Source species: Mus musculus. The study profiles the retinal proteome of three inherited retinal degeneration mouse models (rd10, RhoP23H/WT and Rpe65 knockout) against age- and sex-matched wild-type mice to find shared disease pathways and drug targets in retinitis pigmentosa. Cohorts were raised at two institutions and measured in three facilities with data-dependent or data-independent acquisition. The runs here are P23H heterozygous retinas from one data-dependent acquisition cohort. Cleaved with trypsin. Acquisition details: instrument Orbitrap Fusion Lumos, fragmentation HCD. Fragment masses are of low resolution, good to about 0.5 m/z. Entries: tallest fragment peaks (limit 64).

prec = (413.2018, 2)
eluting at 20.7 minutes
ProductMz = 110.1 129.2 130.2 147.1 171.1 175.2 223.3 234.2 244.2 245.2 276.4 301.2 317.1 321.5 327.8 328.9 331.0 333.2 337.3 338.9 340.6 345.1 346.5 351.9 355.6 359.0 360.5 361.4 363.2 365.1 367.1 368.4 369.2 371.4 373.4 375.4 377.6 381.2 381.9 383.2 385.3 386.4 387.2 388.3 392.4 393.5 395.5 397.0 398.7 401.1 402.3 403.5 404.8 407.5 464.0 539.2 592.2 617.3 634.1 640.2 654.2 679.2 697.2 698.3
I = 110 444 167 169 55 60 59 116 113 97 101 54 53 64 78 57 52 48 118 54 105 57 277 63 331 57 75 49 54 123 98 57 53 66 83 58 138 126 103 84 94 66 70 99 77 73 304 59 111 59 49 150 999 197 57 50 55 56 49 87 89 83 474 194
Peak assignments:
  129.2 y1-H2O
  147.1 y1
  234.2 y2
  365.1 y3
  592.2 b6
  640.2 y6
  679.2 b7
  697.2 y7
  698.3 y7 M+1
Ranked matches:
  KGSGMMSK (prob. 98%)
Calculated monoisotopic mass: 824.3884 Da
Backbone bonds with an ion: 5 of 7
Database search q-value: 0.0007
Observed mass: 824.389 Da
Stretches of unproven order: S3-M5